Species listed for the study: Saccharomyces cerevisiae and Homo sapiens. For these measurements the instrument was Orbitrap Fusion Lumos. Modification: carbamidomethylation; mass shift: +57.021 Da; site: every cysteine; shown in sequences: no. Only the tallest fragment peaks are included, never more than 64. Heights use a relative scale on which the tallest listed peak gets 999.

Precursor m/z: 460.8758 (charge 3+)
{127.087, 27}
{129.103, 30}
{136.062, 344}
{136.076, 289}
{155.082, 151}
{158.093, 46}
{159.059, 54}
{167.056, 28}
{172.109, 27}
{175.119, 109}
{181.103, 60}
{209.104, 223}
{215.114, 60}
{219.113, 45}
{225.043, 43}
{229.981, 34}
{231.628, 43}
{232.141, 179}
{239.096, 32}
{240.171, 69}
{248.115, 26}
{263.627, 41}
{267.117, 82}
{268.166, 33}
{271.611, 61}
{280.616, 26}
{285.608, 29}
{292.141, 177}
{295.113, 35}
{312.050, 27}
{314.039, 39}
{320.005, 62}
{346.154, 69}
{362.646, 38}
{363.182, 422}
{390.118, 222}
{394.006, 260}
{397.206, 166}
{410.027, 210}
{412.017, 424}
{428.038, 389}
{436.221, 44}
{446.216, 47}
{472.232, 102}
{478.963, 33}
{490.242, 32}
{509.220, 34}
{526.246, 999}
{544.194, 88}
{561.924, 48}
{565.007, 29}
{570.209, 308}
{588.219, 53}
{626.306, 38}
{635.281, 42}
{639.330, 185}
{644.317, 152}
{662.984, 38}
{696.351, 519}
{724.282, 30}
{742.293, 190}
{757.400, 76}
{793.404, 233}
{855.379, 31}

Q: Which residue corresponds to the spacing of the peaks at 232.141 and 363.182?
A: Here the gap is 131.041, a match for methionine (M) with its residue mass of 131.040.

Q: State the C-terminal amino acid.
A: R = arginine.

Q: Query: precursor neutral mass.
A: Taking the proton mass 1.00728 off the m/z and then multiplying by 3 gives 1379.606 Da.

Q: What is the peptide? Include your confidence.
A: AHT(ph)PTPGIYMGR
Probability: 99%

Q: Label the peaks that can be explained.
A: {"175.119": "y1", "232.141": "y2", "363.182": "y3", "526.246": "y4", "263.627": "y4++", "639.330": "y5", "696.351": "y6", "793.404": "y7", "397.206": "y7++", "209.104": "b2", "390.118": "b3", "588.219": "b5", "742.293": "b7", "855.379": "b8", "158.093": "y1-NH3", "215.114": "y2-NH3", "346.154": "y3-NH3", "509.220": "y4-NH3", "292.141": "b3-H3PO4", "490.242": "b5-H3PO4", "570.209": "b5-H2O", "285.608": "b5-H2O++", "644.317": "b7-H3PO4", "724.282": "b7-H2O", "362.646": "b7-H2O++", "757.400": "b8-H3PO4", "127.087": "PG-CO internal", "155.082": "PG internal", "267.117": "YM-CO internal", "268.166": "PGI internal", "295.113": "YM internal", "136.076": "imm. Y"}

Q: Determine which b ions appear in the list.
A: b2, b3, b5, b7 and b8.

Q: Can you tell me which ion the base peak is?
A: At m/z 526.246 the ion is y4, which denotes the last 4 residues (YMGR), charge 1+.

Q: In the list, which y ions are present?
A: y1, y2, y3, y4, y5, y6 and y7.

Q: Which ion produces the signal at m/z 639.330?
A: m/z 639.330 corresponds to y5, i.e. the last 5 residues (IYMGR), charge 1+.